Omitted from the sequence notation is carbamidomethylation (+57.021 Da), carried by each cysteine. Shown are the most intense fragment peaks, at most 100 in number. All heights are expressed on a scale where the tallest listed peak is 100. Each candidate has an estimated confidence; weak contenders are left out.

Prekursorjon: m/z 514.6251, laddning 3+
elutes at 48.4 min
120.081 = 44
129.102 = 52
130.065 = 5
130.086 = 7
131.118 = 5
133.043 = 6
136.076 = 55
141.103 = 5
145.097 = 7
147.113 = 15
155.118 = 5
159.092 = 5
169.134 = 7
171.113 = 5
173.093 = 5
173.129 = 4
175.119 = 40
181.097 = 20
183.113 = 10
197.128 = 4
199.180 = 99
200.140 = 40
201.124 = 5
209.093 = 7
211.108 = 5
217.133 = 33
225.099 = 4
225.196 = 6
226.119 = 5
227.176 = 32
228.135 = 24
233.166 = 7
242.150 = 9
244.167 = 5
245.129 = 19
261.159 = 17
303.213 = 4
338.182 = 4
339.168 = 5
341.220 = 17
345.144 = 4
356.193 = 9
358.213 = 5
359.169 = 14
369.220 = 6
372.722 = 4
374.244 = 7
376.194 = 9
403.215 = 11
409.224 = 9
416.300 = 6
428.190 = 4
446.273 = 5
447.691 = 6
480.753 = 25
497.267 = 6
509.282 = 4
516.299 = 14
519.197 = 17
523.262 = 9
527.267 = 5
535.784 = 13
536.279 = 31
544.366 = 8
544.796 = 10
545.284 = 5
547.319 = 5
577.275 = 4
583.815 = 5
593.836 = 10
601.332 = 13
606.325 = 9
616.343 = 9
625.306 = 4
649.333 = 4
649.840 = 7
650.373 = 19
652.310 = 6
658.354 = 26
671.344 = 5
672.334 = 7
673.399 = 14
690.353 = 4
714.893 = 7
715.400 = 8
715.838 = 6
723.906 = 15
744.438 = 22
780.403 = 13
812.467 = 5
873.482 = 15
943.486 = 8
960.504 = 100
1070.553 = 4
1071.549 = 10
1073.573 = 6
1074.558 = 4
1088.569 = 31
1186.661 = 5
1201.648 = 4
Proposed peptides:
  IINLQSQ[+0.9840]AEQLKR (confidence 99%)
Source protein: B30.2/SPRY domain-containing protein (si:ch211-14a17.10, A0A8P4GA14)
Protein's organism: Dicentrarchus labrax
Stretches of unproven order: none
What each peak is:
| m/z | ion |
|---|---|
| 175.119 | y1 |
| 199.180 | a2 |
| 200.140 | y3-NH3²⁺ |
| 227.176 | b2 |
| 228.135 | IN internal |
| 242.150 | LQ internal |
| 303.213 | y2 |
| 341.220 | b3 |
| 345.144 | QSQ[+0.9840] internal |
| 356.193 | NLQ internal |
| 372.722 | y6²⁺ |
| 416.300 | y3 |
| 480.753 | y8²⁺ |
| 535.784 | y9-H2O²⁺ |
| 536.279 | y9-NH3²⁺ |
| 544.366 | y4 |
| 544.796 | y9²⁺ |
| 601.332 | y10²⁺ |
| 649.840 | y11-NH3²⁺ |
| 658.354 | y11²⁺ |
| 673.399 | y5 |
| 714.893 | y12²⁺ |
| 715.400 | y12²⁺ isotope |
| 744.438 | y6 |
| 873.482 | y7 |
| 943.486 | y8-NH3 |
| 960.504 | y8 |
| 1070.553 | y9-H2O |
| 1071.549 | y9-NH3 |
| 1088.569 | y9 |
| 1201.648 | y10 |

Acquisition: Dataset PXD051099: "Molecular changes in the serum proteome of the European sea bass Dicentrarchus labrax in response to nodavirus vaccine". Organism: Dicentrarchus labrax. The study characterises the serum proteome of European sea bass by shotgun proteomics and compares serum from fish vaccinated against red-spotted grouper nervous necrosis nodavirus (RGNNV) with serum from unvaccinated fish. Recorded for this sample: material: blood serum. Digestion: trypsin. The instrument used was Orbitrap Exploris 480.